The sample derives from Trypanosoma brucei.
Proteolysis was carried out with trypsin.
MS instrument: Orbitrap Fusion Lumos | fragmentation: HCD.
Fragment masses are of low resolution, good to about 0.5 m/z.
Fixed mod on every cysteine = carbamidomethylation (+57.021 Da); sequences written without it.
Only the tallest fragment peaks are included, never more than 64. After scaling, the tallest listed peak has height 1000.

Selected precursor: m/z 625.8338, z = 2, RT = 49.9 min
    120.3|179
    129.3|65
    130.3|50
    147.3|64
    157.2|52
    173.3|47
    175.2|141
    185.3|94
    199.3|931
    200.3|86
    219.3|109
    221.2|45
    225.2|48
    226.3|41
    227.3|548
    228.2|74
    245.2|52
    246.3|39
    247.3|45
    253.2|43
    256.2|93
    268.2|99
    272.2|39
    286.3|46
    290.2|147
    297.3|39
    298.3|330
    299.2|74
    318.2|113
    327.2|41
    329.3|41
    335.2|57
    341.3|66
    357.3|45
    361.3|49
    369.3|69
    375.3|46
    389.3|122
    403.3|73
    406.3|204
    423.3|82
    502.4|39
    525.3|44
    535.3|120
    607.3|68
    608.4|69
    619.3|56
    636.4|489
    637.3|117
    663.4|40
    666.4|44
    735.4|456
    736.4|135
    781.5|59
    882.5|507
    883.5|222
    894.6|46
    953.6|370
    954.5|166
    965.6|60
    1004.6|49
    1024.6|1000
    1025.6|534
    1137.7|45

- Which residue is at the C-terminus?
  R = arginine.

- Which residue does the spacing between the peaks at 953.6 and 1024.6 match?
  The residue mass of alanine (A) is 71.0, which matches the gap of 71.0.

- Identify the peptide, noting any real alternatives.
    LIAAFVTEACR, 0.99

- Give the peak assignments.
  {"imm. F": 120.3, "y1-18": 157.2, "y1": 175.2, "a2": 199.3, "b2": 227.3, "b3": 298.3, "y2-17": 318.2, "y2": 335.2, "a4": 341.3, "b4": 369.3, "y3-17": 389.3, "y3": 406.3, "y4": 535.3, "y5-17": 619.3, "y5": 636.4, "y5 iso1": 637.3, "y6": 735.4, "y6 iso1": 736.4, "y7": 882.5, "y7 iso1": 883.5, "y8": 953.6, "y8 iso1": 954.5, "y9": 1024.6, "y9 iso1": 1025.6, "y10": 1137.7}